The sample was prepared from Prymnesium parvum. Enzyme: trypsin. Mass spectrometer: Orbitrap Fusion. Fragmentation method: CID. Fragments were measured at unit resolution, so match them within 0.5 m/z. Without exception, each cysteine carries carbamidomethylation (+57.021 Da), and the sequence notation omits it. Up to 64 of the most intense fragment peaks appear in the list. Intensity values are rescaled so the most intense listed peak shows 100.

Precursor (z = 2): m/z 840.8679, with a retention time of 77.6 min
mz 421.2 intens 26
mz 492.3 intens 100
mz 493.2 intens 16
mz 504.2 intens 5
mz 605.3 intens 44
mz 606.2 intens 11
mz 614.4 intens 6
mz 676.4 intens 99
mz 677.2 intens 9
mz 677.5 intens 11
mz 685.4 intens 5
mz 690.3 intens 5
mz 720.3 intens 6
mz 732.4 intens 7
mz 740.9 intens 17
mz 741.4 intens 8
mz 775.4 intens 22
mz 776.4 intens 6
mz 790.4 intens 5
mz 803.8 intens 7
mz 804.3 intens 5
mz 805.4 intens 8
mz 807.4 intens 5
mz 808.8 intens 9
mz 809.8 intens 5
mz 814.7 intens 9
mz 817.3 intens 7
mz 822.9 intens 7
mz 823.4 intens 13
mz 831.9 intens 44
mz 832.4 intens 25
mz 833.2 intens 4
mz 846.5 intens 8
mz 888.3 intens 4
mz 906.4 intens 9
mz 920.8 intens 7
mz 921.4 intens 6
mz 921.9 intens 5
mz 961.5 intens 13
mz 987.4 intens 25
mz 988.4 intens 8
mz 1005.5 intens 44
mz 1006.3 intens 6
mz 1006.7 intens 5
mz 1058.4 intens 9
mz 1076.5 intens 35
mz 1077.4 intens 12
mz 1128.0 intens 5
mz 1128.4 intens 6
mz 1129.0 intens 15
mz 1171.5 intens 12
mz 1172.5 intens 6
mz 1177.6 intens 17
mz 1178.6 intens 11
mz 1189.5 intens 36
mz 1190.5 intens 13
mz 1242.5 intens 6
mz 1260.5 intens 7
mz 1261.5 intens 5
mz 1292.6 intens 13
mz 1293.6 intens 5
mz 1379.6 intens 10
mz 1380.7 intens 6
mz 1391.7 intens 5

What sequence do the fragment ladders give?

Precursor: m/z 840.8679; charge: 2+; neutral mass: 1679.721 Da.

y-ion ladder, read starting at the C-terminus, from H2O plus a proton (19.018):
y ion 421.2: +402.2 = a gap, left open
y ion 492.3: +71.1 = A
y ion 605.3: +113.0 = L/I
y ion 676.4: +71.1 = A
y ion 775.4: +99.0 = V
y ion 846.5: +71.1 = A
y ion 961.5: +115.0 = D
y ion 1076.5: +115.0 = D
y ion 1177.6: +101.1 = T
y ion 1292.6: +115.0 = D
y ion 1379.6: +87.0 = S
Going from the last y ion to the whole peptide (MH+): 301.1 = a gap that could be D + W

The b series goes from the N-terminus, and its starting value is a proton (1.007):
b ion 504.2: +503.2 = a gap, left open
b ion 720.3: +216.1 = a gap that could be D + T, or E + S
b ion 906.4: +186.1 = a gap that could be W, or A + D, or E + G, or S + V
b ion 1005.5: +99.1 = V
b ion 1189.5: +184.0 = a gap that could be A + L/I, or P + S
b ion 1260.5: +71.0 = A
b ion 1391.7: +131.2 = M
Spacing between the final b ion and MH+ minus water: 271.0 = a gap that could be D + R

The steps fix [301.1 Da]SDTDDAVALAM[271.0 Da], where a mass stands for residues that they leave open. Any L could be I.

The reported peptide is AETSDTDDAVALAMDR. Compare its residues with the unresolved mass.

AET weighs 301.127, for the gap of 301.1.
DR weighs 271.128, for the gap of 271.0.
The whole peptide comes to 1679.731 Da, against 1679.721 measured.

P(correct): 99%
Peak labels:
421.2 y3
492.3 y4
605.3 y5
676.4 y6
775.4 y7
846.5 y8
961.5 y9
1076.5 y10
1177.6 y11
1292.6 y12
1379.6 y13
690.3 y13²⁺
740.9 y14²⁺
805.4 y15²⁺
504.2 b5
720.3 b7
906.4 b9
1005.5 b10
1189.5 b12
1260.5 b13
1391.7 b14
817.3 b8-H2O
888.3 b9-H2O
987.4 b10-H2O
1058.4 b11-H2O
1171.5 b12-H2O
1242.5 b13-H2O
807.4 a8
831.9 precursor-H2O²⁺
493.2 y4+i
606.2 y5+i
776.4 y7+i
1006.3 b10+i
1077.4 y10+i
1178.6 y11+i
1190.5 b12+i
1261.5 b13+i
1293.6 y12+i
1380.7 y13+i